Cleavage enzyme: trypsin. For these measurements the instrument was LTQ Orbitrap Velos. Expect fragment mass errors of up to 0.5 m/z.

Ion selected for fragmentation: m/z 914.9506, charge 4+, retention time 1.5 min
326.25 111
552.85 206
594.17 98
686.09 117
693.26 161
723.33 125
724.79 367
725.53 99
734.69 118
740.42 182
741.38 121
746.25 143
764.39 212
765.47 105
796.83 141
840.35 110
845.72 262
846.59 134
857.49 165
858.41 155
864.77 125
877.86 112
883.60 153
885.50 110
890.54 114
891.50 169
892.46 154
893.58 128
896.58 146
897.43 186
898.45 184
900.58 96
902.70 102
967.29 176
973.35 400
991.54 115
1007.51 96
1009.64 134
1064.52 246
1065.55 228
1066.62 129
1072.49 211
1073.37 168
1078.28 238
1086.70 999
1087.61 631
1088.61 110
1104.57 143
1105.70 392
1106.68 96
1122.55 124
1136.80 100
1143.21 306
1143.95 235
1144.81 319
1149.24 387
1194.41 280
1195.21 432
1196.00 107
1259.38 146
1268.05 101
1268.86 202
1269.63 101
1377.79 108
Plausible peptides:
1. VILVNSNPATIM[+15.9949]TDPEM[+15.9949]ADATYIEPIHWEVVR [0.90]
Precursor mass error: -4.6 ppm
Matched intensity: 31%
Stretches of unproven order: V1-I2, V4-N7, P8-T10, M12-T13, P15-R32
Ion assignments: 326.25 b(3), 723.33 b(7)-NH3, 724.79 y(18)+++, 740.42 b(7), 883.60 y(22)+++, 890.54 b(9)-H2O, 891.50 b(9)-NH3, 973.35 y(16)++ or y(25)+++, 991.54 b(10)-H2O, 1009.64 b(10), 1086.70 y(18)++, 1104.57 b(11)-H2O, 1122.55 b(11), 1143.95 y(19)++, 1149.24 y(30)+++, 1268.05 y(21)++